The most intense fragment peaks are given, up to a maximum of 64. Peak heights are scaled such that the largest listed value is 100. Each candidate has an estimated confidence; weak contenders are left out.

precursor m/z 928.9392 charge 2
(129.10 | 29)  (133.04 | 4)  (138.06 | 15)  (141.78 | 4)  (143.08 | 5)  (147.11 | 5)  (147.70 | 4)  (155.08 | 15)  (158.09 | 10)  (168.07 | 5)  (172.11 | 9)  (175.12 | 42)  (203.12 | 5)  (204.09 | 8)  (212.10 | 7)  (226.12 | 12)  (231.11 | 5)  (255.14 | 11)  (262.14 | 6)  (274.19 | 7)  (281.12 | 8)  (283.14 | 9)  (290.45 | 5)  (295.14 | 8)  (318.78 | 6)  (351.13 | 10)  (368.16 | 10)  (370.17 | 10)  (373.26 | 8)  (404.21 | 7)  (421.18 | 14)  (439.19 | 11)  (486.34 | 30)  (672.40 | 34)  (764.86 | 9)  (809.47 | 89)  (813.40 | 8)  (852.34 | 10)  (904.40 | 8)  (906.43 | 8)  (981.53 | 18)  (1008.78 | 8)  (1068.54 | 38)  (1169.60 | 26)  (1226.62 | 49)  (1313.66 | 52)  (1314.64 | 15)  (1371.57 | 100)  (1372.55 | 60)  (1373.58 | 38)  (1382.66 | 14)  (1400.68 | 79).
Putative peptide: SSGPGASSGTSGDHGELVVR
ID confidence: 99%
Mods: none
Elemental formula: C74H121N25O31
Calculated mass: 1855.8660 Da
Precursor error: -1.2 ppm
Share of listed intensity explained: 55%
Organism: Homo sapiens
Neutral mass: 1855.864 Da
Labelled peaks: 155.08 -> int. GP, 158.09 -> y1-NH3+, 175.12 -> y1+, 212.10 -> int. GPG, 226.12 -> int. PGA, 274.19 -> y2+, 283.14 -> int. GPGA, 368.16 -> b5-H2O+, 373.26 -> y3+, 439.19 -> b6-H2O+, 486.34 -> y4+, 672.40 -> y6+, 809.47 -> y7+, 813.40 -> y17++, 1068.54 -> y10+, 1169.60 -> y11+, 1226.62 -> y12+, 1313.66 -> y13+, 1382.66 -> y14-H2O+, 1400.68 -> y14+

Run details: Organism of origin: Homo sapiens. Sample details: material: colon mucosa biopsy (sigmoid); clinical group: healthy control; method: nanoLC C18, Q Exactive Plus, positive DDA, label-free. The technique used to fragment the peptides was HCD.